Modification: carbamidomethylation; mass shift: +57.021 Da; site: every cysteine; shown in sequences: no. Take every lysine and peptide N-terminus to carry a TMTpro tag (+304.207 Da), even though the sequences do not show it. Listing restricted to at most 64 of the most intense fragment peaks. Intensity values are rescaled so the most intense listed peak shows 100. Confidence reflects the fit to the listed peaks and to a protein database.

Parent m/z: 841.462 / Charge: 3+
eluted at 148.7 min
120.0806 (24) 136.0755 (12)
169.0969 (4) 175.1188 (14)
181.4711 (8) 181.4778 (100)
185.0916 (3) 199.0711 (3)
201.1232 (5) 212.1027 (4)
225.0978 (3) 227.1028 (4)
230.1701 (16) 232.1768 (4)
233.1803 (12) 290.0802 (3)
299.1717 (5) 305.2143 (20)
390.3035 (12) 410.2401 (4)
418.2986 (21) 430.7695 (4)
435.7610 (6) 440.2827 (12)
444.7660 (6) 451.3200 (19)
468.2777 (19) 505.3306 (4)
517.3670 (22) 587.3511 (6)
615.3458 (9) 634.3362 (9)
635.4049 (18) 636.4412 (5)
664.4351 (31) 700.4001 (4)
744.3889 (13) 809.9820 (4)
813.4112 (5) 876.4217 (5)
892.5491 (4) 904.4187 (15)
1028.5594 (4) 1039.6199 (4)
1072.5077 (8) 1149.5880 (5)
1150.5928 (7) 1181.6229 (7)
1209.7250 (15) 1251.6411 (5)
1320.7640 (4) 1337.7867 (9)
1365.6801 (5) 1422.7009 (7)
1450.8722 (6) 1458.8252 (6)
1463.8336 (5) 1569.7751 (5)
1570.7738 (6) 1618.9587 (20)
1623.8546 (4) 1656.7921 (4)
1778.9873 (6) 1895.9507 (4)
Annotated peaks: 451.3200 [y1 +K] | 635.4049 [y3 +PS] | 892.5491 [y5 +TR] | 1039.6199 [y6 +F] | 1209.7250 [y8 +GI] | 1337.7867 [y9 +Q] | 1450.8722 [y10 +L] | 1618.9587 [y12 +PA] | 809.9820 [y12++] | 1778.9873 [y13 +C] | 468.2777 [b1 +Y] | 615.3458 [b2 +F] | 744.3889 [b3 +E] | 904.4187 [b4 +C] | 1072.5077 [b6 +PA] | 1320.7640 [y9-NH3] | 440.2827 [a1] | 587.3511 [a2] | 876.4217 [a4] | 299.1717 [internal LQG] | 410.2401 [internal PALQ] | 120.0806 [F immonium] | 136.0755 [Y immonium] | 305.2143 [cleaved tag]
Best match: YFECPALQGIFTRPSK
Match confidence: confident
Mods: only the fixed ones
Chemical formula: C104[13C]14H182N24[15N]4O30S
Theoretical neutral mass: 2521.3648 Da
Backbone bonds with an ion: 11 of 15
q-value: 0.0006
Residues whose order the peaks leave open: P5-A6, G9-I10, T12-R13, P14-S15

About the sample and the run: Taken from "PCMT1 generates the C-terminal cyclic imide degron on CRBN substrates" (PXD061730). Organisms in this study: Homo sapiens and Mus musculus. Experimental condition: run type: fraction series; material: hippocampus; tmt channels: wild type and Crbn knockout mice (4 each); fraction: 14. Protein cleavage by trypsin. The instrument in this experiment was Orbitrap Eclipse; ions were fragmented by HCD.